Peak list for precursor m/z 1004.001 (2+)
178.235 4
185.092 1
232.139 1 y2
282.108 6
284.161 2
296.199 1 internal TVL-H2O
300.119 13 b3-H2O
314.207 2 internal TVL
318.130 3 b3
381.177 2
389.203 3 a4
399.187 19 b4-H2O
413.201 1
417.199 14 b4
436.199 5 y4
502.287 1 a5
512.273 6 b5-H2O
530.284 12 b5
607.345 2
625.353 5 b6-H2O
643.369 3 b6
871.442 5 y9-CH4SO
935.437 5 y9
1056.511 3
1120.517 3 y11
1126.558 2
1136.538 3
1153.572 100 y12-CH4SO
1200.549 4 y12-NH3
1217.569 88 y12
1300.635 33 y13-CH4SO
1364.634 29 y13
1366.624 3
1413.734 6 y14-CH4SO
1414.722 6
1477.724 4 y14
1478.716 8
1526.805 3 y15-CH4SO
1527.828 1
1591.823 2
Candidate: DTTVLLFPGQGSQQVGM[Oxidation]GR [99%]
Modified residues: oxidation on M17 | Intensity explained: 89% | Protein match: Probable malonyl-CoA-acyl carrier protein transacylase, mitochondrial (LOC113500975, A0A7E5WAP3) | Location: 82-100 | Organism: Trichoplusia ni | Residues the ladder does not order: D1-T3, G9-Q10, G11-V15, G16-M17, G18-R19

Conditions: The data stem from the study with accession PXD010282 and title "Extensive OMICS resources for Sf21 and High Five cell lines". Species listed for the study: Spodoptera frugiperda and Trichoplusia ni. Sample conditions: strain: High Five; material: cells; extract: tryptic peptides, high pH reversed-phase prefractionated; method: MaxQuant Andromeda peak list, HCD FTMS. Proteins were proteolysed with trypsin. These are deconvoluted peaks, so an ion of higher charge, the precursor included, can appear at its 1+ m/z.